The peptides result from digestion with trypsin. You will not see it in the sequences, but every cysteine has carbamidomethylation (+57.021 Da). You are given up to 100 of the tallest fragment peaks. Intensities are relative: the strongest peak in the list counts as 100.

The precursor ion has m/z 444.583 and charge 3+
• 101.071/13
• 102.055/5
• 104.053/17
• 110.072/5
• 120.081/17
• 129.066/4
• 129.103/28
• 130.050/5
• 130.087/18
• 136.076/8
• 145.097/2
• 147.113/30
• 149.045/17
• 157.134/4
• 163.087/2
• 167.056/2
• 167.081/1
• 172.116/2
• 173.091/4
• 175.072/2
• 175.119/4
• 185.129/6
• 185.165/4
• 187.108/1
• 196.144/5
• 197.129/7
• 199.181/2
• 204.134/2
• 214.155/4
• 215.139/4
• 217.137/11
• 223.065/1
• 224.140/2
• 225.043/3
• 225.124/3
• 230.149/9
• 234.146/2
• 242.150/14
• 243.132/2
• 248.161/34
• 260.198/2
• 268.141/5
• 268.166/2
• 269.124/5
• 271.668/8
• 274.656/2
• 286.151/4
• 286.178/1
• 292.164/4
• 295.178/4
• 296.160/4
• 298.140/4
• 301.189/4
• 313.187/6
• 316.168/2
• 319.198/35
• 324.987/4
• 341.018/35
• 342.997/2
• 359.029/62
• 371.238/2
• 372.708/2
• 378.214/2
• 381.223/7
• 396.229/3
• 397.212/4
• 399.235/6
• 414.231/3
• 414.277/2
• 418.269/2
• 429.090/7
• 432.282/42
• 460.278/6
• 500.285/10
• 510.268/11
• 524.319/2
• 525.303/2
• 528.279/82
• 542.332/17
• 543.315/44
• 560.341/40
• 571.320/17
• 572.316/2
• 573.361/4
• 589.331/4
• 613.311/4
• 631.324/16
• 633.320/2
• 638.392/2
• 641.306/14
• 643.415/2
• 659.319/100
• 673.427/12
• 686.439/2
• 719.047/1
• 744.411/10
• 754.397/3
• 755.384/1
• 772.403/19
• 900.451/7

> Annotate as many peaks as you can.
659.319,b5
528.279,b4
543.315,y5-NH3
432.282,y4
560.341,y5
319.198,y3
248.161,y2
147.113,y1
129.103,y1-H2O
772.403,b6
130.087,y1-NH3
542.332,y5-H2O
104.053,immonium M
631.324,a5
641.306,b5-H2O
242.150,IQ internal
101.071,immonium Q
673.427,y6
510.268,b4-H2O
744.411,a6
500.285,a4
230.149,y2-H2O
271.668,y5-H2O^2
381.223,b3-H2O
399.235,b3
185.129,LA internal
313.187,QLA internal
269.124,b2-NH3
102.055,a1
268.141,b2-H2O
214.155,IQ-CO internal
286.151,b2
215.139,LE-CO internal
301.189,y3-H2O
157.134,LA-CO internal
173.091,AT internal
225.124,LE-H2O internal
754.397,b6-H2O
145.097,AT-CO internal
371.238,a3
243.132,LE internal
268.166,LAT-H2O internal
286.178,LAT internal

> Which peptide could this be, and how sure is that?
ERLEMIQLATK
Assignment confidence: very strong, 99%

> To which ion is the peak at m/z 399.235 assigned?
That's b3 at m/z 399.235, in other words the first 3 residues (ERL), charge 1+.

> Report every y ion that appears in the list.
y1, y2, y3, y4, y5 and y6.